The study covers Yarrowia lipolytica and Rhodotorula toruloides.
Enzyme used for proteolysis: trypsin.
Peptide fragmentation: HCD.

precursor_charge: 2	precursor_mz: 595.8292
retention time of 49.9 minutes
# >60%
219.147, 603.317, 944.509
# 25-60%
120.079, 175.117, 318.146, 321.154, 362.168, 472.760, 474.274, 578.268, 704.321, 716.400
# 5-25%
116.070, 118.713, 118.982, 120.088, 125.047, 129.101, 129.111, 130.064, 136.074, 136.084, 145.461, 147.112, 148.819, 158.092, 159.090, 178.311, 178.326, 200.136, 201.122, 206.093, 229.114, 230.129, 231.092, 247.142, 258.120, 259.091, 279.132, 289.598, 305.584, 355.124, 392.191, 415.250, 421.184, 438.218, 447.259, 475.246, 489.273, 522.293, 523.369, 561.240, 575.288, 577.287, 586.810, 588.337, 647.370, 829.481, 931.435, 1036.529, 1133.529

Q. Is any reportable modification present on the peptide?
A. None to report.

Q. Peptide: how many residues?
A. It contains 11 residues.

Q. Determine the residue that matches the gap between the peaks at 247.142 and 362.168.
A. The residue mass of aspartate (D) is 115.027, which matches the gap of 115.026.

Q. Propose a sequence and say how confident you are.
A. FVDLLEGGGRK, probability 99%

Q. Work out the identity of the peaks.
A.
imm F	120.08
y1-18	129.10
imm R	129.11
y1	147.11
internal DL-28	201.12
a2	219.15
internal DL	229.11
b2	247.14
b3	362.17
y9^2	472.76
y5	474.27
y10^2	522.29
b5	588.34
y6	603.32
y7	716.40
y8	829.48
y9	944.51

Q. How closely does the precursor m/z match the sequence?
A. We calculate m/z 595.8300, so the error is -1.4 ppm.

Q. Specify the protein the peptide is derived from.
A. GTP cyclohydrolase 1 type 2/Nif3 (AAT19DRAFT_10662, A0A2S9ZZE5, Rhodotorula toruloides), residues 205 to 215 (not unique: other genes encoding it, 2).

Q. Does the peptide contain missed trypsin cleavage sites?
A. 1, namely after R10.

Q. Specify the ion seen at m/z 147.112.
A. Identity of m/z 147.112: y1 - the last residue (K), charge 1+.